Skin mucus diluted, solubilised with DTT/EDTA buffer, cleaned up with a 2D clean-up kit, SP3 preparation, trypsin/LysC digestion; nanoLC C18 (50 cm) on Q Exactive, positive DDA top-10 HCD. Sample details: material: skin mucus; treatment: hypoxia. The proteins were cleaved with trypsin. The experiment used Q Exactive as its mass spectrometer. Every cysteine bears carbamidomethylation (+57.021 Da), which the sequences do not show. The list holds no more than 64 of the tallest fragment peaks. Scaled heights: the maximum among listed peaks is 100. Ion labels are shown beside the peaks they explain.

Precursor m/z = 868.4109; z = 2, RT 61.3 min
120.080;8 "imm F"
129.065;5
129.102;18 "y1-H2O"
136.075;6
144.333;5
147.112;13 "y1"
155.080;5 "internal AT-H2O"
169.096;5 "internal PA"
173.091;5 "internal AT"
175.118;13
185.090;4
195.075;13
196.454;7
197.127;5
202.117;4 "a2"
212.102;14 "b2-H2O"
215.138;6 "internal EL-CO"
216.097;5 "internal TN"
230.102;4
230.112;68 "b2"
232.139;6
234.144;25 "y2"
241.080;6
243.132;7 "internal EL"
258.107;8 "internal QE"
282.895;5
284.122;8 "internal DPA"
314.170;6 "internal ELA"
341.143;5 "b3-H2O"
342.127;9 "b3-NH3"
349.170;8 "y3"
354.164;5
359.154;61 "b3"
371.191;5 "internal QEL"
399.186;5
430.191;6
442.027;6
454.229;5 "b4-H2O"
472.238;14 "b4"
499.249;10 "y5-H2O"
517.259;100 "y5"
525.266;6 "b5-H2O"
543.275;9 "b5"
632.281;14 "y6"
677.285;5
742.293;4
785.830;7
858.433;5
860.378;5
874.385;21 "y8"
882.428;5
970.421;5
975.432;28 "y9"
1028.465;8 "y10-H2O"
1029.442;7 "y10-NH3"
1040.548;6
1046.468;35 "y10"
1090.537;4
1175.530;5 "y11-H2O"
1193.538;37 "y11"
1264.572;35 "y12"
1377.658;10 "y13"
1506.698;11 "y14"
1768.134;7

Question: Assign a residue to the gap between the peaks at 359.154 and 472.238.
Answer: The match is leucine or isoleucine (L/I): gap 113.084, residue mass 113.084.

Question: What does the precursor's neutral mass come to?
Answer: Take the m/z, subtract 1.00728, multiply what remains by 2, and you get 1734.807 Da.

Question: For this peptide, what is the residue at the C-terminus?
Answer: K (lysine).

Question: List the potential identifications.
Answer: TQELAFATNQDPADSK
Assignment confidence: very strong, 99%
Could also be: nothing close